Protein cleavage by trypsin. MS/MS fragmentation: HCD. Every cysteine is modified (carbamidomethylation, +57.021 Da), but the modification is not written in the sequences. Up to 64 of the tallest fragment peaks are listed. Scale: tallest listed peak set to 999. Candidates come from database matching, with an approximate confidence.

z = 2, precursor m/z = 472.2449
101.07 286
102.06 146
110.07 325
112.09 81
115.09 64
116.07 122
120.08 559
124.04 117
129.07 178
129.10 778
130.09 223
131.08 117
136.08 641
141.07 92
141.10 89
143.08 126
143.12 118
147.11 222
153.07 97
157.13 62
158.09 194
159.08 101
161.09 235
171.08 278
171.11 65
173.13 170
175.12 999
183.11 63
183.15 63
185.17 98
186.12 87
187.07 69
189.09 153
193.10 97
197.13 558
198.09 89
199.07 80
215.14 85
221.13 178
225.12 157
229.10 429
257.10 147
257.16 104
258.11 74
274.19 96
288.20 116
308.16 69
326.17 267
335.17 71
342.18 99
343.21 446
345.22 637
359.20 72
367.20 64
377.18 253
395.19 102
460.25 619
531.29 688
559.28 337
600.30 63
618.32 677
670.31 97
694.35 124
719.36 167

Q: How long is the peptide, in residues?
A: The peptide is 9 residues long.

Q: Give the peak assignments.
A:
175.12: y1 +R
274.19: y2 +V
345.22: y3 +A
460.25: y4 +D
531.29: y5 +A
618.32: y6 +S
719.36: y7 +T
225.12: b2 +(-17.03)-QI
326.17: b3 +T
158.09: y1-NH3
257.16: y2-NH3
600.30: y6-H2O
308.16: b3-H2O
395.19: b4-H2O
197.13: a2
258.11: internal-ADA
101.07: imm(Q)
112.09: imm(R-NH3)

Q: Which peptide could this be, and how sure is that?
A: (-17.03)-QITSADAVR
ID confidence: 0.99
Runners-up: none close

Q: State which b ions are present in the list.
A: b2 and b3.

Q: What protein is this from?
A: Echinoderm microtubule-associated protein-like 2 (EML2, O95834), residues 540 to 548.

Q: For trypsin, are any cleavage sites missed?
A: There are none.